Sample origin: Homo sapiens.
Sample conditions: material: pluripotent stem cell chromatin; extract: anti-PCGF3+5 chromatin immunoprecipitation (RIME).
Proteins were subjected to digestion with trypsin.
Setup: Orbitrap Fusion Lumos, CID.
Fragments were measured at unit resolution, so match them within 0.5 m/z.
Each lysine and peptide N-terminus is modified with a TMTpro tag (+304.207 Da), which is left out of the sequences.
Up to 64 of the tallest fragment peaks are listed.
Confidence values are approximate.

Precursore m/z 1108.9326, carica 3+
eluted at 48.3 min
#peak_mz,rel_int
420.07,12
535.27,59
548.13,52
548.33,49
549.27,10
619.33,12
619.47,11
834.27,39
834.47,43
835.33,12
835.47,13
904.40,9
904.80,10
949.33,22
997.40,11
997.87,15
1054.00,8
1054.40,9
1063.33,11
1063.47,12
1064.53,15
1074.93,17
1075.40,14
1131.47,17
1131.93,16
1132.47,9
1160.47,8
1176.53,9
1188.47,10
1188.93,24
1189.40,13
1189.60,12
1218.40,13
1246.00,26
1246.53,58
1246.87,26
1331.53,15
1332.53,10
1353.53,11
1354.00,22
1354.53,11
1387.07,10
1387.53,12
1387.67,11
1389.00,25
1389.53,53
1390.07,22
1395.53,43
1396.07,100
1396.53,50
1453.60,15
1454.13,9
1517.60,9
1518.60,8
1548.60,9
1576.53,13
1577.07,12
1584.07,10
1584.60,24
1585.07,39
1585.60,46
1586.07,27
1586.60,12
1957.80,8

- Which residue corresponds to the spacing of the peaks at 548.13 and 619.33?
  It works out to 71.20, which fits alanine (A) (residue mass 71.04).

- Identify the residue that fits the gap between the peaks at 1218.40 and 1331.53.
  The gap is 113.13, which matches leucine or isoleucine (L/I), residue mass 113.08.

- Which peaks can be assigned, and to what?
  - 548.13: y2
- 619.33: y3
- 834.47: y5
- 949.33: y6
- 1063.47: y7
- 1176.53: y8
- 904.80: y11^2+
- 997.87: y13^2+
- 1054.40: y14^2+
- 1160.47: y16^2+
- 1396.07: y21^2+
- 1453.60: y22^2+
- 420.07: b1
- 535.27: b2
- 1218.40: b9
- 1331.53: b10
- 1517.60: b12
- 1074.93: b15^2+
- 1131.47: b16^2+
- 1188.93: b17^2+
- 1246.53: b18^2+
- 1354.00: b20^2+
- 1389.53: b21^2+
- 835.33: y5 isotope
- 1332.53: b10 isotope
- 1518.60: b12 isotope

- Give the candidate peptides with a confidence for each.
  DDPSQSANVLGEAQKLNDSQAPK (99%)

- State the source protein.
  Immunoglobulin G-binding protein A (spa, P38507, Staphylococcus aureus), residues 70 to 92.

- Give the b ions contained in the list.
  b1, b2, b9, b10, b12, b15, b16, b17, b18, b20 and b21.

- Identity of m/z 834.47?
  m/z 834.47 corresponds to y5, i.e. the last 5 residues (SQAPK), charge 1+.

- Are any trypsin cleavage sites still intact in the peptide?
  After K15; 1 in total.